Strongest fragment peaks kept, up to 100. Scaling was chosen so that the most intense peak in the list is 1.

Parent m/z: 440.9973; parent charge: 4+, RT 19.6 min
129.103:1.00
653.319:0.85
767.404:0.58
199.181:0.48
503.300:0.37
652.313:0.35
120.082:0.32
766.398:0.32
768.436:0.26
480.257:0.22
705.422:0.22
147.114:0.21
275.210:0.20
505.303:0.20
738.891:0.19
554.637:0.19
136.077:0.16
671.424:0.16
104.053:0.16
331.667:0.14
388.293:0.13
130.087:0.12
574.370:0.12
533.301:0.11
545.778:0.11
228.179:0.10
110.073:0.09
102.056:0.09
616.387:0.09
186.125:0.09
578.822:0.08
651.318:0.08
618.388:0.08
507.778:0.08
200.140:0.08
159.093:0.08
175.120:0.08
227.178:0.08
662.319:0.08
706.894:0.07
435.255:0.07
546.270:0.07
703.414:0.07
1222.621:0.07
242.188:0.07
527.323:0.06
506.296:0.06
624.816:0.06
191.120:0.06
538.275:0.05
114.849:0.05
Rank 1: VGKELREM[+15.9949]MPWLKK (0.90) / VGKELREMM[+15.9949]PWLKK (0.10)
The peaks do not settle the modification site.
Monoisotopic mass: 1759.9477 Da
Precursor mass error: +7.0 ppm
Bonds covered: 9 of 13
Protein: Ketol-acid reductoisomerase (NADP(+)) (ilvC, A0A8S0XBV1)
Species: Acididesulfobacillus acetoxydans
Observed mass: 1759.960 Da
Stretches of unproven order: G2-K3, E4-L5, R6-M8
Fragment ions for the leading candidate:
147.114 y1 +K
275.210 y2 +K
388.293 y3 +L
574.370 y4 +W
671.424 y5 +P
738.891 y11^2+
554.637 y13^3+ +GK
527.323 b5
480.257 b8^2+ +REM[+15.9949]
545.778 b9^2+ +M
130.087 y1-17
706.894 y11-64^2+
129.103 a2
546.270 LREM[+15.9949] internal
102.056 immonium E
104.053 immonium M
159.093 immonium W
Probable second peptide in the scan: KNIFISLTEKK (3+), giving b4 503.300, y4 505.303, b5 616.387, y5 618.388, b6 703.414, y6 705.422

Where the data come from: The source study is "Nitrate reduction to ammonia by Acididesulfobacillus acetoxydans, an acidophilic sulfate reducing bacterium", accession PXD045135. Organism: Acididesulfobacillus acetoxydans. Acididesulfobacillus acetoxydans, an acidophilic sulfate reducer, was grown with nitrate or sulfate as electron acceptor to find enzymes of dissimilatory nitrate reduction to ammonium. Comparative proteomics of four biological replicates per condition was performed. Recorded for this sample: strain: DSM 29876; material: cells; medium: anoxic basal medium with glycerol and yeast extract; time: mid-exponential phase; treatment: sulfate as electron acceptor (20 mM sulfate). Protease used: trypsin. Instrument: Orbitrap Exploris 480; fragmentation: HCD.